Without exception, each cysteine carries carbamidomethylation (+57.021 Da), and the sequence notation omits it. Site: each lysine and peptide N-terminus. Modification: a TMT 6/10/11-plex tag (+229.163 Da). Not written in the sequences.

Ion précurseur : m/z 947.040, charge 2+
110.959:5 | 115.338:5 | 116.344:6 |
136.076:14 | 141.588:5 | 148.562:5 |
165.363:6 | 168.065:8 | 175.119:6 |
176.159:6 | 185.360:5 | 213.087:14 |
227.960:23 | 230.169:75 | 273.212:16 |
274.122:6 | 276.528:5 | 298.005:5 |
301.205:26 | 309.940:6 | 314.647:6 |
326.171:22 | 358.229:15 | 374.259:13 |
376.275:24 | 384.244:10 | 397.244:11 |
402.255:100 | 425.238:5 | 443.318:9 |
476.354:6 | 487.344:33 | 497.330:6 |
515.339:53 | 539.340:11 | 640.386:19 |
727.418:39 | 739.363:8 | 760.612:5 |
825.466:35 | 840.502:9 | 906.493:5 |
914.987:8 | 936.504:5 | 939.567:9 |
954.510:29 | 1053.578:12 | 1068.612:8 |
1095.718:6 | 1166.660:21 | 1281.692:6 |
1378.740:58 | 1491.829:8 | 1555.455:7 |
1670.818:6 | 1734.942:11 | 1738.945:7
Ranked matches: {"ATIPDLVEGQTYK": 0.99}
Elemental formula: C80[13C]8H143N17[15N]2O26 | Theoretical neutral mass: 1892.0661 Da | Explained intensity: 76% | Cleavages seen: 11 of 12 | Protein: Bent, isoform F (bt, D1YSG0) | Protein positions: 4937-4949 | Order not fixed by the main ion series: G9-Q10
Annotated peaks:
402.26 → b2
230.17 → intact tag
1378.74 → y10
515.34 → b3
727.42 → b5
825.47 → y5
487.34 → a3
954.51 → y6
301.21 → b1
376.28 → y1
326.17 → internal-IPD
1166.66 → y8
640.39 → y3
273.21 → a1
213.09 → internal-PD
136.08 → Imm-Y
374.26 → a2
1053.58 → y7
539.34 → y2
384.24 → b2-H2O
840.50 → b6
939.57 → b7
1068.61 → b8
1491.83 → y11
497.33 → b3-H2O
1281.69 → y9
425.24 → internal-PDLV
936.50 → y6-H2O

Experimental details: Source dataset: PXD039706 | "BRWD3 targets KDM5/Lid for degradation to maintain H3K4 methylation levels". Organism of origin: Drosophila melanogaster. 18-24 h embryos lysed in NP40 buffer; anti-HA magnetic bead IP; methanol/chloroform precipitation, trypsin digestion, TMT10plex labelling, pooled; MudPIT (C18/SCX) nanoLC-MS/MS with data-dependent HCD on Orbitrap. Sample details: material: embryos; time: 18-24 h after egg laying; extract: anti-HA immunoprecipitation; mixed conditions: BRWD3-HA IP and Oregon-R control IP, 3 replicates each. The proteins had been digested by trypsin. For these measurements the instrument was Orbitrap Fusion and fragmentation was done by HCD.